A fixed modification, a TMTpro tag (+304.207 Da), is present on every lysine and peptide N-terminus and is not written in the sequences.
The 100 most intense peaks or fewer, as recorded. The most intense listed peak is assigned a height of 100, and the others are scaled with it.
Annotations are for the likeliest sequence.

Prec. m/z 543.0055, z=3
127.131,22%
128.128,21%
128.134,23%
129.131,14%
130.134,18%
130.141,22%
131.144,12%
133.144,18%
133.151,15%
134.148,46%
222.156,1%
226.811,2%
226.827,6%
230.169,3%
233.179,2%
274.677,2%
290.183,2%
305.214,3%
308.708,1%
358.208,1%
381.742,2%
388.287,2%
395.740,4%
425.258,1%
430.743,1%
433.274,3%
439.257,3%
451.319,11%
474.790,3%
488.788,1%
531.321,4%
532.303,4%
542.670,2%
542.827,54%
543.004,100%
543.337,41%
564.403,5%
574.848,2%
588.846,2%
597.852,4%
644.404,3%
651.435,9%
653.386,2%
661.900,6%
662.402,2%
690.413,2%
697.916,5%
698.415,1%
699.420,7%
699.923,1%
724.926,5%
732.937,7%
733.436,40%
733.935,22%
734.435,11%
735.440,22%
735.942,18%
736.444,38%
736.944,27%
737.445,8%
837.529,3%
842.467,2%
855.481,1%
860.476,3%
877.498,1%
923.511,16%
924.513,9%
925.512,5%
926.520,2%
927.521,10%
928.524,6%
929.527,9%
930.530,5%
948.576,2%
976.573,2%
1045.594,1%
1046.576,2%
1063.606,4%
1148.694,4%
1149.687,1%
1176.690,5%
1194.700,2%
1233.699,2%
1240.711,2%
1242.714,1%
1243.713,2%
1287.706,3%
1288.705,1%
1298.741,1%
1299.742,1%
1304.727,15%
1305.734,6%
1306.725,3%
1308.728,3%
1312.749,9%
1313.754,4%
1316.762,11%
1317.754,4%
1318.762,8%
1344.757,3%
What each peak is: 451.32 y1; 564.40 y2; 651.44 y3; 837.53 y5; 274.68 b2^2; 395.74 b4^2; 877.50 b5; 439.26 b5^2; 976.57 b6; 488.79 b6^2; 1063.61 b7; 532.30 b7^2; 1176.69 b8; 588.85 b8^2; 948.58 y6-18; 474.79 y6-18^2; 531.32 b2-17; 644.40 b3-17; 860.48 b5-17; 430.74 b5-17^2; 1045.59 b7-18; 1046.58 b7-17; 1148.69 a8; 543.00 parent^3; 305.21 intact tag; 127.13 reporter; 128.13 reporter; 128.13 reporter; 129.13 reporter; 130.13 reporter; 130.14 reporter; 131.14 reporter; 133.14 reporter; 133.15 reporter; 134.15 reporter; 543.34 parent^3+i
Candidate: SRIESVSLK, firm, 99%
Formula: C59[13C]14H129N15[15N]4O21 | Monoisotopic mass: 1625.9962 Da | Error: -0.9 ppm | Source protein: EF-hand domain-containing protein (Bd2723, Q6MJP7) | Position in protein: 332-340

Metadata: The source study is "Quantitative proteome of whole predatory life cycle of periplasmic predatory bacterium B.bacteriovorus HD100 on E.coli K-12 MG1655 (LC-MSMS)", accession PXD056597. This sample is of Bdellovibrio bacteriovorus HD100 origin. Sample conditions: strain: HD100 and K-12 MG1655; material: cell pellet; genotype: wild type; medium: Ca/HEPES buffer. Peptides were produced with trypsin as the protease. Mass spectrometer used: Orbitrap Fusion Lumos.